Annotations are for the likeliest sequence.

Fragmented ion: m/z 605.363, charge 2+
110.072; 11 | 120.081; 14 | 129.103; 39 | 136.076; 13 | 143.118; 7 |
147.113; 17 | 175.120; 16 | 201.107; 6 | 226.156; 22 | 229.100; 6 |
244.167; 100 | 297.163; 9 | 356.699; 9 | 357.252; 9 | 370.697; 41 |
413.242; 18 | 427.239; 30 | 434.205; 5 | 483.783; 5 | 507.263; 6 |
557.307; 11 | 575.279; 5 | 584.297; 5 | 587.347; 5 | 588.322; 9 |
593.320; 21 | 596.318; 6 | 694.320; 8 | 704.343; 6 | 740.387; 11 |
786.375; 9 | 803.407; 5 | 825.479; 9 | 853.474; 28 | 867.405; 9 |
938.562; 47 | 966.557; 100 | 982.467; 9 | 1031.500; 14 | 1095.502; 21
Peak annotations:
| m/z | ion |
|---|---|
| 147.113 | y1 +K |
| 244.167 | y2 +P |
| 357.252 | y3 +L |
| 593.320 | b5 |
| 297.163 | b5(2+) |
| 740.387 | b6 +F |
| 370.697 | b6(2+) |
| 853.474 | b7 +L |
| 427.239 | b7(2+) |
| 966.557 | b8 +L |
| 483.783 | b8(2+) |
| 129.103 | y1-H2O |
| 226.156 | y2-H2O |
| 825.479 | a7 |
| 938.562 | a8 |
| 110.072 | H immonium |
| 120.081 | F immonium |
Plausible peptides:
#1 RIAHDFLLPK, confident, 99%
Formula: C57H92N16O13
Monoisotopic mass: 1208.7030 Da
Share of listed intensity explained: 71%
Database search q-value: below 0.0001
Taxon: Nitratidesulfovibrio vulgaris
Precursor neutral mass: 1208.711 Da

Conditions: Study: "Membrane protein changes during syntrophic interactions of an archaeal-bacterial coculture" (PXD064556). The study's record names Nitratidesulfovibrio vulgaris str. Hildenborough and Methanococcus maripaludis S2. Sample conditions: material: whole cells; medium: CCMA medium, anaerobic, 37 °C; time: stationary phase. The enzyme used for digestion was trypsin. Instrument: Orbitrap Exploris 480; fragmentation: HCD.